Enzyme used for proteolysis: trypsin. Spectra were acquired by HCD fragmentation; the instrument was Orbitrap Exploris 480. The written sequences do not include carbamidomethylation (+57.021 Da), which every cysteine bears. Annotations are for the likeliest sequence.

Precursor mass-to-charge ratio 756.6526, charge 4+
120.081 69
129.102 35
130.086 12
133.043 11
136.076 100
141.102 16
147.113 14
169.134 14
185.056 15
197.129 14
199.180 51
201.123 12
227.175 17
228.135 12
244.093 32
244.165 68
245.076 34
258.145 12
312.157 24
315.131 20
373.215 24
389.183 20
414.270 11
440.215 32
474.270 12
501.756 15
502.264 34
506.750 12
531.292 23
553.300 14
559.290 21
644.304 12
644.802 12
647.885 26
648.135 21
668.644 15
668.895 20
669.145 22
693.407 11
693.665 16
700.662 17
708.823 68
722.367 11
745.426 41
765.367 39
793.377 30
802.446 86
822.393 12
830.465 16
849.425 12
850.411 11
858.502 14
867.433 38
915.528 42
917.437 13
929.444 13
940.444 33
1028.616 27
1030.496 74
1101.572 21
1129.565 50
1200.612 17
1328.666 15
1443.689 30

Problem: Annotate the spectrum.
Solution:
y1 +K: 147.113
y2 +P: 244.165
y4 +GI: 414.270
y7 +PAY: 745.426
y7^2+: 373.215
y8 +G: 802.446
y9 +L: 915.528
y10 +L: 1028.616
b7: 867.433
b8 +Y: 1030.496
b9 +V: 1129.565
b10 +A: 1200.612
b11 +Q: 1328.666
b12 +D: 1443.689
y1-H2O: 129.102
y1-NH3: 130.086
b7-H2O: 849.425
b7-NH3: 850.411
b8-H2O^2+: 506.750
a9: 1101.572
int(PV-CO): 169.134
int(PV): 197.129
int(LL-CO): 199.180
int(LL): 227.175
int(QD): 244.093
int(DPV): 312.157
int(AQD): 315.131
int(GPAY): 389.183
int(QDPV): 440.215
int(PAYGI): 502.264
int(PVDQL): 553.300
Imm-F: 120.081
Imm-Y: 136.076

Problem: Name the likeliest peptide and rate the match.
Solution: AYLRDFTYVAQDPVDQLLLGPAYGIPK, near certain